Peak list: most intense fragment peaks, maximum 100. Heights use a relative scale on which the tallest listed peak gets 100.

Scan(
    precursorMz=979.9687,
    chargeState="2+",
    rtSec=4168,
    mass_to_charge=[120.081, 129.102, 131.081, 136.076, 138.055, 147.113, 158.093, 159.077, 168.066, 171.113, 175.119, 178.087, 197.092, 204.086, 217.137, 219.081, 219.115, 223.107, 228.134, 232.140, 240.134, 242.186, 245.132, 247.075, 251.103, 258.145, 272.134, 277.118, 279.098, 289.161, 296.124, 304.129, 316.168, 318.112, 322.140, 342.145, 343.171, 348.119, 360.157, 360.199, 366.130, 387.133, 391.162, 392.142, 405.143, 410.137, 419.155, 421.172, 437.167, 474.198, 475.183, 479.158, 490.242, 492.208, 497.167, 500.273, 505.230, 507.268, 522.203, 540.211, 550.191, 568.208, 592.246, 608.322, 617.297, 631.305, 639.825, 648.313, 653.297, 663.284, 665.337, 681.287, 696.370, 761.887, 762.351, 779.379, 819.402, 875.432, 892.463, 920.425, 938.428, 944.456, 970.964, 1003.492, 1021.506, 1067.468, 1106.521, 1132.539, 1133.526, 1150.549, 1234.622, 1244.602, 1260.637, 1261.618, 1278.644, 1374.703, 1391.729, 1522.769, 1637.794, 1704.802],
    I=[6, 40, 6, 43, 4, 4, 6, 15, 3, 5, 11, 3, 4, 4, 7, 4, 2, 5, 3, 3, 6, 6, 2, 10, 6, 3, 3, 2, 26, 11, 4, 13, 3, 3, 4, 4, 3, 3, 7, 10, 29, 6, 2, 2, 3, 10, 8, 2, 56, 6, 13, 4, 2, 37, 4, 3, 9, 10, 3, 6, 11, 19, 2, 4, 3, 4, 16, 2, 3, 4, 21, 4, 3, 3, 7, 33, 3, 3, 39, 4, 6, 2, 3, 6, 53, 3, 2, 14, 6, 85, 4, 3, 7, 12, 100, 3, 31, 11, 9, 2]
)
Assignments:
- y1, 175.119
- y2, 232.140
- y3, 289.161
- y4, 360.199
- y5, 507.268
- y7, 665.337
- y8, 779.379
- y9, 892.463
- y10, 1021.506
- y11, 1150.549
- y12, 1278.644
- y12++, 639.825
- y13, 1391.729
- y13++, 696.370
- y14, 1522.769
- y14++, 761.887
- y15, 1637.794
- y15++, 819.402
- y17++, 944.456
- b2, 159.077
- b3, 322.140
- b4, 437.167
- b5, 568.208
- b6, 681.287
- b8, 938.428
- b9, 1067.468
- y1-NH3, 158.093
- y3-NH3, 272.134
- y4-NH3, 343.171
- y5-NH3, 490.242
- y7-NH3, 648.313
- y8-NH3, 762.351
- y9-NH3, 875.432
- y10-H2O, 1003.492
- y11-H2O, 1132.539
- y11-NH3, 1133.526
- y12-H2O, 1260.637
- y12-NH3, 1261.618
- y13-NH3, 1374.703
- b3-H2O, 304.129
- b4-H2O, 419.155
- b5-H2O, 550.191
- b6-H2O, 663.284
- b8-H2O, 920.425
- a2, 131.081
- a5, 540.211
- a6, 653.297
- parent-H2O++, 970.964
- internal MI-CO, 217.137
- internal DM-CO, 219.081
- internal FA, 219.115
- internal SY-CO, 223.107
- internal LN, 228.134
- internal KE-H2O, 240.134
- internal IK, 242.186
- internal MI, 245.132
- internal DM, 247.075
- internal SY, 251.103
- internal KE, 258.145
- internal YD, 279.098
- internal SYD-H2O, 348.119
- internal DMI, 360.157
- internal SYD, 366.130
- internal YDM, 410.137
- internal SYDM, 497.167
- internal IKEE, 500.273
- F immonium, 120.081
- Y immonium, 136.076
Possible identities:
* ASYDMIKEELNGTFAGGR (99%)
Elemental formula: C84H131N23O29S
Intensity explained: 82%
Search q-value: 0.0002
Source protein: Membrane lipoprotein TmpC, putative (TDE_1950, Q73LB5)
Protein positions: 289-306
Species: Treponema denticola
Neutral mass: 1957.923 Da
Order taken from the database: G12-T13

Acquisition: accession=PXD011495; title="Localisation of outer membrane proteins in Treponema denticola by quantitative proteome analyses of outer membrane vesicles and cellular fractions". The biological material was derived from Treponema denticola ATCC 35405. Recorded for this sample: strain: ATCC 35405. The digest was prepared with trypsin. Analysis was carried out on Q Exactive.